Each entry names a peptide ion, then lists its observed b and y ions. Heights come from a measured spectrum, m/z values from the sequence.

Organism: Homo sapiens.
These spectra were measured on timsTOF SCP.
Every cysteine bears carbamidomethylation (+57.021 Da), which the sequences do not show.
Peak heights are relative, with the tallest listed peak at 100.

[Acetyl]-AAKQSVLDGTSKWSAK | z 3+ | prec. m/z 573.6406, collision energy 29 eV
314.177	96	b6++
353.698	71	y6++
404.222	78	y7++
432.732	100	y8++
490.246	70	y9++
546.788	59	y10++
627.346	52	b6+
751.386	23	b14++
803.433	64	y15++
855.457	27	b8+
864.457	53	y8+
912.479	58	b9+
979.484	31	y9+
1092.568	33	y10+

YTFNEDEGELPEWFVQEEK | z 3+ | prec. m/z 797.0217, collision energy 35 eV
405.198	51	y3+
533.257	98	y4+
596.288	96	y9++
632.325	41	y5+
655.272	100	b5+
779.393	28	y6+
899.342	65	b7+
956.363	62	b8+
965.473	56	y7+
1085.406	63	b9+
1094.515	50	y8+
1191.568	52	y9+
1198.490	80	b10+
1424.585	55	b12+

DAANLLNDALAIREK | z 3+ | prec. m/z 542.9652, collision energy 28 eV
258.108	34	b3+
365.235	48	y6++
372.151	35	b4+
432.257	38	y3+
458.267	52	y8++
485.235	31	b5+
515.288	100	y9++
545.341	30	y4+
571.830	49	y10++
598.320	18	b6+
616.378	48	y5+
628.372	58	y11++
685.394	44	y12++
720.912	43	y13++
729.462	45	y6+
800.499	31	y7+
898.427	7	b9+
915.526	13	y8+
1029.569	38	y9+
1142.653	28	y10+

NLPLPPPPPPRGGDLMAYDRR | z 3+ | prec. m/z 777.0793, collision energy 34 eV
228.134	57	b2+
325.187	94	b3+
331.220	66	y2+
438.271	66	b4+
535.324	44	b5+
811.388	70	y6+
849.431	42	y15++
897.957	100	y16++
924.472	27	y7+
946.483	60	y17++
1003.025	47	y18++
1051.552	78	y19++

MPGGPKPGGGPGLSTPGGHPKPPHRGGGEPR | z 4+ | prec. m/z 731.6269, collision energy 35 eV
272.172	48	y2+
495.745	47	b12++
530.276	35	y10++
552.287	30	b13++
568.291	38	b6+
572.279	35	y6+
595.803	29	b14++
642.850	61	y12++
816.927	100	y16++
820.404	36	b19++
836.408	13	b10+
867.451	30	y17++
868.930	27	b20++
910.967	12	y18++
990.483	8	b12+
1103.567	26	b13+

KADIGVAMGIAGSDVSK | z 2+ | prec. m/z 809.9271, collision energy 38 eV
315.166	56	b3+
428.250	84	b4+
448.240	51	y4+
485.272	38	b5+
584.340	71	b6+
592.294	63	y6+
655.377	53	b7+
663.331	10	y7+
776.415	44	y8+
786.418	50	b8+
833.436	64	y9+
843.439	71	b9+
956.523	95	b10+
964.477	40	y10+
1027.560	53	b11+
1035.514	55	y11+
1191.604	100	y13+
1419.715	82	y15+

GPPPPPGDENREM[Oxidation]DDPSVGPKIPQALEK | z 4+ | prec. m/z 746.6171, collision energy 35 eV
252.134	59	b3+
276.155	48	y2+
349.187	100	b4+
446.240	41	b5+
460.277	22	y4+
682.401	47	y13++
685.388	34	y6+
739.914	67	y14++
753.320	53	b14++
798.472	60	y7+
958.427	69	b10+
1135.060	43	y20++

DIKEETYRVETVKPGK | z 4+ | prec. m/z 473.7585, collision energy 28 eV
301.187	50	y3+
429.282	57	y4+
486.256	25	b4+
518.259	39	b8++
567.793	43	b9++
588.840	73	y10++
632.314	78	b10++
639.364	100	y11++
703.886	86	y12++
768.407	88	y13++

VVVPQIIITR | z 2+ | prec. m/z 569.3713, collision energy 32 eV
298.213	55	b3+
502.335	48	y4+
615.419	88	y5+
636.408	71	b6+
743.477	34	y6+
840.530	100	y7+
939.599	48	y8+